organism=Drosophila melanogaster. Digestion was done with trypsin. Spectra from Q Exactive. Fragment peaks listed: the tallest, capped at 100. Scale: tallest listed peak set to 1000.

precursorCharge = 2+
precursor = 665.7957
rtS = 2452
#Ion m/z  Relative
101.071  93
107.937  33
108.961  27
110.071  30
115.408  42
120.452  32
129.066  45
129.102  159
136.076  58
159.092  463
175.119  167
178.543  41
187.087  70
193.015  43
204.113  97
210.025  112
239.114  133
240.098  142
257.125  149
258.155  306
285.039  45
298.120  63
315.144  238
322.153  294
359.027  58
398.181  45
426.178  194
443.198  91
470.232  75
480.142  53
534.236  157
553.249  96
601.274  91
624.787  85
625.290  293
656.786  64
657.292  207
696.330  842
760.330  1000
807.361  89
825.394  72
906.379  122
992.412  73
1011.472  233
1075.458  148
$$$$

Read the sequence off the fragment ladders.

The precursor has m/z 665.7957 and charge 2+, which gives a neutral mass of 1329.577 Da.

y ladder from the C-terminus, baseline water + proton = 19.018:
y1 175.119: +156.101 = R
y2 322.153: +147.034 = M(+15.99)
y4 534.236: +212.083 = a gap that could be D + P
y6 760.330: +226.094 = a gap that could be E + P
Step from the final y ion to the whole peptide (MH+): 570.25 = an unread stretch

b series, N-terminal end first, starting from the mass of a proton (1.007):
b2 257.125: +256.118 = a mass that would fit Q + Q
b3 443.198: +186.073 = W

Across the two ladders, b 443.198 to the complement of y 760.330: 128.06 = Q

Partial sequence: [gap 256.118]WQ[gap 226.094][gap 212.083]M[Oxidation]R.

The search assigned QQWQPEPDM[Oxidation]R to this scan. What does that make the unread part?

256.118 = QQ (calculated 256.117)
226.094 = PE (calculated 226.095)
212.083 = PD (calculated 212.080)
Whole peptide: calculated 1329.577 Da, measured 1329.577.

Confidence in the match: 99%
Ions assigned:
  101.07 a1
  159.09 W immonium
  175.12 y1
  239.11 b2-H2O
  240.10 b2-NH3
  257.13 b2
  258.16 y2-CH4SO
  315.14 int QW
  322.15 y2
  426.18 b3-NH3
  443.20 b3
  470.23 y4-CH4SO
  534.24 y4
  553.25 b4-H2O
  656.79 prec-H2O++
  657.29 prec-NH3++
  696.33 y6-CH4SO
  760.33 y6
  992.41 b8-NH3